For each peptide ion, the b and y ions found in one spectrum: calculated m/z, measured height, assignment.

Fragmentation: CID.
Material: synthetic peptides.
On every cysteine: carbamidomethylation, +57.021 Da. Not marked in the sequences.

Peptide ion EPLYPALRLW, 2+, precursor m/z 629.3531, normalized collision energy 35
	205.097;0.020 (y1)
	318.181;0.020 (y2)
	378.232;0.080 (y6^2)
	459.763;0.070 (y7^2)
	474.282;0.080 (y3)
	503.250;0.060 (b4)
	516.305;0.020 (y8^2)
	527.308;0.010 (b9^2)
	564.832;0.010 (y9^2)
	587.366;0.050 (y4)
	658.404;0.030 (y5)
	755.456;1.000 (y6)
	918.520;0.040 (y7)
	1053.609;0.020 (b9)

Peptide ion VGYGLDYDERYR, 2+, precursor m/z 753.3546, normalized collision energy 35
	320.160;0.030 (b3)
	338.182;0.190 (y2)
	377.182;0.030 (b4)
	451.212;0.800 (y6^2)
	490.266;0.060 (b5)
	494.283;0.280 (y3)
	508.725;0.080 (y7^2)
	565.267;0.080 (y8^2)
	593.778;0.180 (y9^2)
	605.293;0.370 (b6)
	623.326;1.000 (y4)
	666.299;0.090 (b11^2)
	675.310;0.390 (y10^2)
	703.820;0.170 (y11^2)
	738.353;0.040 (y5)
	768.356;0.030 (b7)
	883.383;0.730 (b8)
	901.416;0.610 (y6)
	1012.426;0.050 (b9)
	1016.443;0.060 (y7)
	1168.527;0.110 (b10)
	1186.549;0.020 (y9)
	1331.590;0.100 (b11)
	1349.612;0.070 (y10)

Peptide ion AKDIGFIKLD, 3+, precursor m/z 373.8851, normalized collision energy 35
	134.045;0.026 (y1)
	200.139;0.039 (b2)
	243.140;0.052 (b5^2)
	244.658;0.273 (y4^2)
	247.129;0.026 (y2)
	315.166;0.013 (b3)
	316.674;0.260 (b6^2)
	318.192;0.662 (y5^2)
	346.703;0.117 (y6^2)
	403.245;0.013 (y7^2)
	428.250;0.065 (b4)
	460.758;0.026 (y8^2)
	485.272;0.338 (b5)
	488.308;1.000 (y4)
	493.805;0.078 (b9^2)
	524.805;0.104 (y9^2)
	632.340;0.195 (b6)
	635.376;0.195 (y5)
	692.398;0.026 (y6)

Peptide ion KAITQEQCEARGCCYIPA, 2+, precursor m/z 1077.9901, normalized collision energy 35
	846.866;0.010 (b14^2)
	928.398;0.140 (b15^2)
	984.940;1.000 (b16^2)
	1033.466;0.030 (b17^2)
	1315.642;0.010 (b11)

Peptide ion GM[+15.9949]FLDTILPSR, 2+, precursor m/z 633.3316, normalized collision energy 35
	205.064;0.020 (b2)
	262.151;0.010 (y2)
	352.133;0.070 (b3)
	359.204;1.000 (y3)
	465.217;0.080 (b4)
	472.288;0.560 (y4)
	531.303;0.020 (y9^2)
	580.244;0.070 (b5)
	585.372;0.100 (y5)
	604.821;0.010 (y10^2)
	681.291;0.060 (b6)
	686.420;0.100 (y6)
	794.375;0.370 (b7)
	801.446;0.220 (y7)
	907.459;0.650 (b8)
	914.531;0.080 (y8)
	1004.512;0.020 (b9)
	1061.599;0.130 (y9)

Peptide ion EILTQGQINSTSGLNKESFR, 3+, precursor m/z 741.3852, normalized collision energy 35
	243.134;0.020 (b2)
	356.218;0.020 (b3)
	457.266;0.020 (b4)
	519.272;0.010 (y9^2)
	569.796;0.010 (y10^2)
	585.324;0.020 (b5)
	613.312;0.030 (y11^2)
	670.334;0.130 (y12^2)
	726.876;0.140 (y13^2)
	790.905;0.080 (y14^2)
	819.416;1.000 (y15^2)
	883.488;0.420 (b8)
	933.969;0.490 (y17^2)
	990.511;0.300 (y18^2)

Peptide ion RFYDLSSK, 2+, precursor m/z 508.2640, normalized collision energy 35
	147.113;0.020 (y1)
	234.145;0.100 (y2)
	321.177;0.080 (y3)
	391.695;0.010 (b6^2)
	434.261;0.760 (y4)
	435.211;0.120 (b7^2)
	467.240;0.020 (b3)
	549.288;0.010 (y5)
	582.267;1.000 (b4)
	695.351;0.130 (b5)
	712.351;0.030 (y6)
	782.383;0.190 (b6)
	859.420;0.030 (y7)
	869.415;0.160 (b7)

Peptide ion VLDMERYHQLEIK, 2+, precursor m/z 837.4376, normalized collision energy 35
	260.197;0.020 (y2)
	328.187;0.020 (b3)
	389.239;0.010 (y3)
	502.324;0.030 (y4)
	522.750;0.020 (b8^2)
	543.806;0.030 (y8^2)
	586.779;0.190 (b9^2)
	588.270;0.020 (b5)
	630.382;0.060 (y5)
	643.322;0.110 (b10^2)
	673.848;0.250 (y10^2)
	707.843;1.000 (b11^2)
	731.361;0.050 (y11^2)
	744.371;0.050 (b6)
	764.385;0.280 (b12^2)
	767.441;0.040 (y6)
	787.903;0.030 (y12^2)
	907.434;0.050 (b7)
	930.504;0.020 (y7)
	1044.493;0.150 (b8)
	1086.605;0.040 (y8)
	1172.552;0.100 (b9)
	1285.636;0.070 (b10)
	1414.678;0.140 (b11)
	1527.762;0.010 (b12)

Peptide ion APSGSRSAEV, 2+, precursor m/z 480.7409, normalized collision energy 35
	169.097;0.080 (b2)
	247.129;0.020 (y2)
	256.129;0.040 (b3)
	313.151;0.020 (b4)
	322.162;0.010 (b7^2)
	357.680;0.020 (b8^2)
	396.696;0.090 (y8^2)
	405.198;0.010 (y4)
	422.201;0.600 (b9^2)
	445.222;1.000 (y9^2)
	556.284;0.030 (b6)
	561.299;0.020 (y5)
	643.316;0.020 (b7)
	648.331;0.040 (y6)
	705.353;0.110 (y7)
	714.353;0.110 (b8)
	792.385;0.400 (y8)
	843.396;0.110 (b9)

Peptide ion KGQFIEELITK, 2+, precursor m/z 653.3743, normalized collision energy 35
	248.160;0.420 (y2)
	287.671;0.020 (b5^2)
	314.182;0.050 (b3)
	361.245;0.140 (y3)
	416.714;0.050 (b7^2)
	423.253;0.020 (y7^2)
	461.251;0.090 (b4)
	474.329;0.320 (y4)
	529.798;0.060 (b9^2)
	574.335;0.190 (b5)
	580.322;0.190 (b10^2)
	589.327;0.020 (y10^2)
	603.371;0.230 (y5)
	703.377;0.190 (b6)
	732.414;0.450 (y6)
	832.420;0.410 (b7)
	845.498;0.330 (y7)
	945.504;0.460 (b8)
	992.566;0.340 (y8)
	1058.588;1.000 (b9)
	1120.625;0.220 (y9)
	1159.636;0.430 (b10)
	1177.646;0.870 (y10)

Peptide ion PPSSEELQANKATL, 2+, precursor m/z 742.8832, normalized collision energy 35
	369.177;0.075 (b4)
	432.282;0.050 (y4)
	494.277;0.050 (y9^2)
	498.219;0.100 (b5)
	546.325;0.050 (y5)
	558.798;0.100 (y10^2)
	591.293;0.050 (b11^2)
	627.262;1.000 (b6)
	645.830;0.025 (y12^2)
	677.336;0.375 (b13^2)
	694.357;0.125 (y13^2)
	858.504;0.050 (y8)
	868.405;0.225 (b8)
	939.442;0.175 (b9)
	987.547;0.025 (y9)
	1053.485;0.150 (b10)
	1181.580;0.075 (b11)

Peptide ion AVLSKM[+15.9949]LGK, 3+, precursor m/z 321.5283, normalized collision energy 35
	171.113;0.120 (b2)
	340.194;0.060 (y6^2)
	396.736;1.000 (y7^2)
	446.270;0.030 (y8^2)